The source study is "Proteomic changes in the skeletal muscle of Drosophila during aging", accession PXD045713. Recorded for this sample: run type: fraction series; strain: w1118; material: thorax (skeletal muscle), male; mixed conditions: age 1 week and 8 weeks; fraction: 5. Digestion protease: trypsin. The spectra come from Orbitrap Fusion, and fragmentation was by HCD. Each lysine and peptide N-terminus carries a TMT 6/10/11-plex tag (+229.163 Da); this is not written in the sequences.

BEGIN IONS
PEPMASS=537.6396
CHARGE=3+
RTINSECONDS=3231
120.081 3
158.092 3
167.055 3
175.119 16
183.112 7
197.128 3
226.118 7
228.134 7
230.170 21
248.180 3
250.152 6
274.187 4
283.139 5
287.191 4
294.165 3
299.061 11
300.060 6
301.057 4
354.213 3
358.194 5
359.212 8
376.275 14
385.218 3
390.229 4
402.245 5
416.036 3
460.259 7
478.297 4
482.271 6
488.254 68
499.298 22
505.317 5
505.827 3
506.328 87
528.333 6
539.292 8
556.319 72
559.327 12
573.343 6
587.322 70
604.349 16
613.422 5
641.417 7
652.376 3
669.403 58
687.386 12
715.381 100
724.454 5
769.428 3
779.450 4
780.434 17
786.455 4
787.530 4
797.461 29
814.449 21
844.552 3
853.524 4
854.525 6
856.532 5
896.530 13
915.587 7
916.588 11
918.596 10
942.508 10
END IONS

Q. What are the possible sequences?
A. EEVQVQLGPQVR
Assignment confidence: very strong, 99%

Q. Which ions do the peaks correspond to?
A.
175.119,y1
274.187,y2
402.245,y3
499.298,y4
250.152,y4++
556.319,y5
669.403,y6
797.461,y7
896.530,y8
359.212,b1
488.254,b2
587.322,b3
715.381,b4
814.449,b5
942.508,b6
158.092,y1-NH3
385.218,y3-NH3
482.271,y4-NH3
539.292,y5-NH3
652.376,y6-NH3
780.434,y7-NH3
460.259,a2
559.327,a3
687.386,a4
786.455,a5
226.118,internal PQ
228.134,internal VQ
283.139,internal GPQ
230.170,tag ion

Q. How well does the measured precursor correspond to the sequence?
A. The theoretical value, m/z 537.6403, yields a relative error of -1.3 ppm.